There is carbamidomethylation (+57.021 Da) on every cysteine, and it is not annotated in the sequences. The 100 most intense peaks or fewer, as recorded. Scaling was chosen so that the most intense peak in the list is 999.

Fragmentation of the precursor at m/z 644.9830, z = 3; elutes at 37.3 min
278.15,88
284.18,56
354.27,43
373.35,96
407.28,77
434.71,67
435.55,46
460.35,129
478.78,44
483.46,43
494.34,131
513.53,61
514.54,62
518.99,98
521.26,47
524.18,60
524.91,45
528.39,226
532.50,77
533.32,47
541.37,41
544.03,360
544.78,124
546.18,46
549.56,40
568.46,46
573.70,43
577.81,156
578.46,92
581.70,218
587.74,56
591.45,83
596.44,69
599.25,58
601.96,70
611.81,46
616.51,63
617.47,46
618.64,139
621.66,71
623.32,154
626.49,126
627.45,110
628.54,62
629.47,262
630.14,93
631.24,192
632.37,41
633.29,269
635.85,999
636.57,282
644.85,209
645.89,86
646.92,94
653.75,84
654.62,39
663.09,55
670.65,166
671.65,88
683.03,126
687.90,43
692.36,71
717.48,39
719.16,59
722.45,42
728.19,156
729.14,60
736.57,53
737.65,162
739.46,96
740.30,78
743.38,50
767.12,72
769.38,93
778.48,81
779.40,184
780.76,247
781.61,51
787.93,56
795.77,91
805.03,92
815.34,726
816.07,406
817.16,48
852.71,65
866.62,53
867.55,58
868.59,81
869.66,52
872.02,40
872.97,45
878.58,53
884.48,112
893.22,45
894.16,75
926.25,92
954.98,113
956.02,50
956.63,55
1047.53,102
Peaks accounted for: y3 +PEK 373.35, y4 +S 460.35, y5 +M 591.45, y6 +T 692.36, y7 +S 779.40, y8 +V 878.58, b6 599.25, b10++ 528.39, b11++ +V 577.81, b14++ +STM 737.65, b15++ +S 780.76
First choice: RAAQGDLEDVVSTMSPEK 99%
Elemental formula: C79H133N23O31S; Mass error: +0.7 ppm; Share of listed intensity explained: 13%; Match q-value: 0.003; Source protein: TRUD domain-containing protein (TB927.1.1600, Q4GZ59)

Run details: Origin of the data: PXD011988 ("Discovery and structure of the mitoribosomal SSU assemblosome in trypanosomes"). The analysed material came from Trypanosoma brucei brucei TREU927. Digestion was done with trypsin. The peptides were measured on LTQ Orbitrap Elite. Fragment m/z values are accurate only to about 0.5.